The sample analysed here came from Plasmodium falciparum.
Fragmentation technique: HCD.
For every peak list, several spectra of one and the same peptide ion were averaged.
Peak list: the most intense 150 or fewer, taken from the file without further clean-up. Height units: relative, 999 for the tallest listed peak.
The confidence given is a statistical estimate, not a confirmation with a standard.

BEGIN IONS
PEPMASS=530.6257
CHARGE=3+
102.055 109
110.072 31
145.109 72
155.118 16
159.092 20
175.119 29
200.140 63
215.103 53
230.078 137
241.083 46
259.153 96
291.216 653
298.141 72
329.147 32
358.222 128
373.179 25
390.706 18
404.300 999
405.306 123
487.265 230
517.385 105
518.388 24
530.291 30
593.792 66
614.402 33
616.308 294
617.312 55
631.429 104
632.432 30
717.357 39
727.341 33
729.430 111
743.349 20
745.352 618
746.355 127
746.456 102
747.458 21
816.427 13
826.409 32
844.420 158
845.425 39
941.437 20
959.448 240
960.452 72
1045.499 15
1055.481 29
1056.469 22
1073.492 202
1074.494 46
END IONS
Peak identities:
291.216	y1 +K[iTRAQ4plex]
404.300	y2 +L
517.385	y3 +I
631.429	y4 +N
746.456	y5 +D
259.153	b1 +[iTRAQ4plex]-N
358.222	b2 +V
487.265	b3 +E
616.308	b4 +E
745.352	b5 +E
844.420	b6 +V
959.448	b7 +D
1073.492	b8 +N
614.402	y4-NH3
729.430	y5-NH3
727.341	b5-H2O
826.409	b6-H2O
941.437	b7-H2O
1055.481	b8-H2O
1056.469	b8-NH3
717.357	a5
816.427	a6
1045.499	a8
215.103	int VD
230.078	int DN
329.147	int VDN
102.055	Imm-E
145.109	whole tag
405.306	y2 iso1
518.388	y3 iso1
617.312	b4 iso1
632.432	y4 iso1
746.355	b5 iso1
747.458	y5 iso1
845.425	b6 iso1
960.452	b7 iso1
1074.494	b8 iso1
Putative peptide: [iTRAQ4plex]-NVEEEVDNILK[iTRAQ4plex]
Estimated confidence: 0.99
Runners-up: none
Modified residues: an iTRAQ 4-plex tag on the N-terminus and an iTRAQ 4-plex tag on K11 | Matched intensity: 92% | Backbone bonds with an ion: 10 of 10 | Protein's organism: Plasmodium falciparum